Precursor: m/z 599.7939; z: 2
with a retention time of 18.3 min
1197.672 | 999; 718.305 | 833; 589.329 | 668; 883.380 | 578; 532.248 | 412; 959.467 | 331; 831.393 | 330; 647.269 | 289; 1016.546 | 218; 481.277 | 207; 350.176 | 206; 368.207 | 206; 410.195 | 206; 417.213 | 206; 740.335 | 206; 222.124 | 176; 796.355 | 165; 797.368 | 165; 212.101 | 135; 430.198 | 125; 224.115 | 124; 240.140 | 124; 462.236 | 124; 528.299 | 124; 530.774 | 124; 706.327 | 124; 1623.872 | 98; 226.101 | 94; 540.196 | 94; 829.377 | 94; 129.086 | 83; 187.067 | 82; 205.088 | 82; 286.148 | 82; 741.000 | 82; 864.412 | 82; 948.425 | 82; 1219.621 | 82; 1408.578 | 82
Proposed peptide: [Gln->pyro-Glu]-QKQIADDNQR (confidence 0.99)
Modified residues: cyclisation to pyroglutamate on the N-terminus; Chemical formula: C48H79N17O19; Monoisotopic mass: 1197.5738 Da; Intensity explained: 36%; Backbone bonds with an ion: 6 of 9; Measured neutral mass: 1197.573 Da; Order taken from the database: Q1-K2, N8-R10
Fragment assignments: b2-H2O 222.124, y2-NH3 286.148, b3-H2O 350.176, y3 417.213, b4 481.277, y4 532.248, y5 647.269, y6 718.305, y7 831.393, y8 959.467

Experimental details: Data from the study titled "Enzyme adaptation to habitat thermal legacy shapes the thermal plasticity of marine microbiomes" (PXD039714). The sample: organism: marine sediment microbial community; material: marine sediment proteome. Enzyme used for proteolysis: trypsin. MS/MS acquired on TripleTOF 5600.